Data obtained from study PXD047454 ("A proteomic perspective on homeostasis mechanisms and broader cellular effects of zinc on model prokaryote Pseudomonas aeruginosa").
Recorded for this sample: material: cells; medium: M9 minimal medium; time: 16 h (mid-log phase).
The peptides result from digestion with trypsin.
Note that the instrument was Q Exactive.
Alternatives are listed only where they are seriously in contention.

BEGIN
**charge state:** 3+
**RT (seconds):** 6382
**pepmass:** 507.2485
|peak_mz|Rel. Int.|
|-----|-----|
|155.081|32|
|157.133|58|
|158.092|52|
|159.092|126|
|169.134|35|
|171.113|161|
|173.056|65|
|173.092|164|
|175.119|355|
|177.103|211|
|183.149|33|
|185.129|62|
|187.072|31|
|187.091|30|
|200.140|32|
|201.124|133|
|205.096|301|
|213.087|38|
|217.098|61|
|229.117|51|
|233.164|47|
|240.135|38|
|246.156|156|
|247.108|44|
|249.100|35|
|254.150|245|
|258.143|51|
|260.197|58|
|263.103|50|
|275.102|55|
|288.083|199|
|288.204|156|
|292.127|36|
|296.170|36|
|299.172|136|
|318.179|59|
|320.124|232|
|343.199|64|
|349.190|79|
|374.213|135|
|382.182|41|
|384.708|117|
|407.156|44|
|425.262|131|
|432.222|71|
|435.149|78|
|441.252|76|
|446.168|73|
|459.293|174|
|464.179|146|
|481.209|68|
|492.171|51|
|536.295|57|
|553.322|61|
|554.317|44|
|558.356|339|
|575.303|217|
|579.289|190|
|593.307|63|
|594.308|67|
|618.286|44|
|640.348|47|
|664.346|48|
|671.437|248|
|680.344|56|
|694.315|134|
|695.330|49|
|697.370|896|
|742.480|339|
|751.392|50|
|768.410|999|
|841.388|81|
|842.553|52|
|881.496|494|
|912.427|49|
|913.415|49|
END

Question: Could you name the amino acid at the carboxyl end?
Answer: Arginine, R.

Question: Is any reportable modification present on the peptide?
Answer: No reportable modification.

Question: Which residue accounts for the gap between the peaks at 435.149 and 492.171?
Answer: A difference of 57.022 is observed; it matches glycine (G), residue mass 57.021.

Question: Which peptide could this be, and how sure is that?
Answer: FGDDGFLAGSQHIR
ID confidence: very strong
Other candidates: nothing close

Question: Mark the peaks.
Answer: 768.410 [y7]; 697.370 [y6]; 881.496 [y8]; 175.119 [y1]; 205.096 [b2]; 320.124 [b3]; 177.103 [a2]; 288.083 [int(GDD)]; 288.204 [y2]; 464.179 [a5]; 425.262 [y3]; 384.708 [y7++]; 349.190 [y6++]; 435.149 [b4]; 441.252 [y8++]; 173.056 [int(GD)]; 185.129 [int(LA)]; 553.322 [y4]; 318.179 [int(GFL)]; 157.133 [int(LA-CO)]; 536.295 [y4-NH3]; 680.344 [y6-NH3]; 158.092 [y1-NH3]; 492.171 [b5]; 751.392 [y7-NH3]; 640.348 [y5]; 407.156 [a4]; 292.127 [a3]

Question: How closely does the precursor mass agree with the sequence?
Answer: The calculated value is m/z 507.2478, and the resulting error is +1.4 ppm.

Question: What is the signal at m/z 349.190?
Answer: Assignment for m/z 349.190: y6++, i.e. the last 6 residues (GSQHIR), charge 2+.

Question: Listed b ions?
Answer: b2, b3, b4 and b5.